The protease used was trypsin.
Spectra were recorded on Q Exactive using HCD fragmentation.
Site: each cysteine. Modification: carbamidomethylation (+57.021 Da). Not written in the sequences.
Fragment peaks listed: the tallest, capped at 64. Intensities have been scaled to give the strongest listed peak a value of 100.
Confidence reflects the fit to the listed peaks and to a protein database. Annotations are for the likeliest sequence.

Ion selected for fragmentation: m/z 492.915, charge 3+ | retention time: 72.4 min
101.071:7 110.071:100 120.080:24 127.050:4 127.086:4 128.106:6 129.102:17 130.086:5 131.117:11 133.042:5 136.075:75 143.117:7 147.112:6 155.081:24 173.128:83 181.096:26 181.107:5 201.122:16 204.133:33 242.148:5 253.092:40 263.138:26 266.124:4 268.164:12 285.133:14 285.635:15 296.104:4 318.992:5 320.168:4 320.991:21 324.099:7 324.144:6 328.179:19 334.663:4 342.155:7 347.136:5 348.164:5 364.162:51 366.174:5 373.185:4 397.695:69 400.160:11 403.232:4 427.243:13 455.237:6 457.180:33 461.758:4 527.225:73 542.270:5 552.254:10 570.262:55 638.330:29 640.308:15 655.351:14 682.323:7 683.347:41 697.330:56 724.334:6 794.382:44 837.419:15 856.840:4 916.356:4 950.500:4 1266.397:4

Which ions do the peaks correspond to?
110.071 [immonium H], 120.080 [immonium F], 127.086 [int(PG-CO)], 129.102 [y1-H2O], 130.086 [y1-NH3], 133.042 [immonium C(cam)], 136.075 [immonium Y], 143.117 [a2], 147.112 [y1], 155.081 [int(PG)], 204.133 [y2], 253.092 [int(HD)], 268.164 [int(IPG)], 285.133 [int(FH)], 285.635 [b5(2+)], 296.104 [int(YC-CO)], 324.099 [int(YC)], 342.155 [int(GFH)], 347.136 [y3-NH3], 364.162 [y3], 366.174 [int(HDI)], 397.695 [y7(2+)], 400.160 [int(FHD)], 427.243 [a4], 455.237 [b4], 457.180 [int(GFHD)], 527.225 [y4], 542.270 [a5], 552.254 [b5-H2O], 570.262 [b5], 640.308 [y5], 655.351 [a6], 682.323 [y12(2+)], 683.347 [b6], 697.330 [y6], 794.382 [y7], 837.419 [b8], 950.500 [b9]

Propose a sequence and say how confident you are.
IGFHDIPGIYCGK
Confidence: 99%

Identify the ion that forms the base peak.
Ion: immonium H. m/z: 110.071. Corresponds to the immonium ion of histidine.

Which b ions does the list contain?
b4, b5, b6, b8 and b9.

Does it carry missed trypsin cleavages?
None.